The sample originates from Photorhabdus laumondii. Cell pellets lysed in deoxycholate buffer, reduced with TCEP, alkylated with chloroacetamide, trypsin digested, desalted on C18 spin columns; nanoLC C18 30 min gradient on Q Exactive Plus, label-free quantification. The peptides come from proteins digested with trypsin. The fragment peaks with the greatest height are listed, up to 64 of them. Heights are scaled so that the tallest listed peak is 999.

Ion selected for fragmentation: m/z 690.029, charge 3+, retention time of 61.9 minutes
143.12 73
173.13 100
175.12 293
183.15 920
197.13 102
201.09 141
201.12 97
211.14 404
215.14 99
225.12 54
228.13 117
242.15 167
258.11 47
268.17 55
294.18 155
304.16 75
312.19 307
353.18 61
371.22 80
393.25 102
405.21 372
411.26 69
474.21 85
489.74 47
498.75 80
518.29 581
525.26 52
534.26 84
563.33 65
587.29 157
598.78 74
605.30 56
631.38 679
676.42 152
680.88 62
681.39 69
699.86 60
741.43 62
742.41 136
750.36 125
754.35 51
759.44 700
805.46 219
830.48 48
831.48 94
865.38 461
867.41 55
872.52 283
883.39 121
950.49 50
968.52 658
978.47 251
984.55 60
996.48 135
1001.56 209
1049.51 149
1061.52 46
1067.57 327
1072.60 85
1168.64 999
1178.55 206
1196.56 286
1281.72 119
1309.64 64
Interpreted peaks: 175.12 y(1), 197.13 LT-H2O internal, 201.09 AE internal, 215.14 LT internal, 242.15 LQ internal, 304.16 y(2), 371.22 y(6)-H2O++, 405.21 y(3), 474.21 b(4)-H2O, 489.74 b(8)-H2O++, 498.75 b(8)++, 518.29 y(4), 525.26 b(9)-H2O++, 534.26 b(9)++, 587.29 b(5)-H2O, 598.78 b(10)++, 605.30 b(5), 631.38 y(5), 741.43 y(6)-H2O, 742.41 y(6)-NH3, 750.36 b(6)-H2O, 754.35 PQHLYD internal, 759.44 y(6), 865.38 b(7)-H2O, 872.52 y(7), 883.39 b(7), 978.47 b(8)-H2O, 996.48 b(8), 1001.56 y(8), 1049.51 b(9)-H2O, 1072.60 y(9), 1178.55 b(10)-H2O, 1196.56 b(10), 1309.64 b(11)
Peptide: EPQHLYDLAELQLLTER
Match probability: 99%
Mods: none
Formula: C92H146N24O30
Calculated monoisotopic mass: 2067.0637 Da
Share of listed intensity explained: 54%
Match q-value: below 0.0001
From protein: NAD(P)H-flavin reductase (GPY51_17865, A0A6L9JS88)
Residues: 142-158
Protein's organism: Photorhabdus laumondii